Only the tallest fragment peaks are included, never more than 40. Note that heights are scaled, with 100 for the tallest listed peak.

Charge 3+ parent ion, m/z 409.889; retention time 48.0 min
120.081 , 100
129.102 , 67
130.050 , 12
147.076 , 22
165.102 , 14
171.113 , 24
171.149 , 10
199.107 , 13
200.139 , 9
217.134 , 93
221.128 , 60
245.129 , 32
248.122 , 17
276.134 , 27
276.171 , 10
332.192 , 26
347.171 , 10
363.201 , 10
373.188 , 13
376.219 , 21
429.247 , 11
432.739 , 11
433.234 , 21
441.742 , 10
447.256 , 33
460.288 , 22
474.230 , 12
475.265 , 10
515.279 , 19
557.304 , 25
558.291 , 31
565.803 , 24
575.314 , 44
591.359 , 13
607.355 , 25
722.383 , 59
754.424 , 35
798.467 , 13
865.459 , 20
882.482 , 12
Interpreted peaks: 120.081 = imm F; 130.050 = y1-NH3; 147.076 = y1; 171.113 = a2; 199.107 = b2; 332.192 = y3; 433.234 = y7-NH3^2; 441.742 = y7^2; 460.288 = y4; 474.230 = b4; 515.279 = y8^2; 565.803 = y9^2; 607.355 = y5; 754.424 = y6; 865.459 = y7-NH3; 882.482 = y7
Best hit: PTFQFFKKGQ (very high, 99%)
PTMs: none
Bond coverage: 8 of 9
Protein match: Thioredoxin (TXN, P10599)
Position in protein: 75-84
Residues whose order the peaks leave open: K8-G9

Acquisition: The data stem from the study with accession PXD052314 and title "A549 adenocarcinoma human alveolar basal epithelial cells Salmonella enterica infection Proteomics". Species in the dataset: Escherichia coli and Homo sapiens. The spectra come from peptides that were not subjected to protease digestion. MS instrument: Orbitrap Exploris 480 | fragmentation: HCD.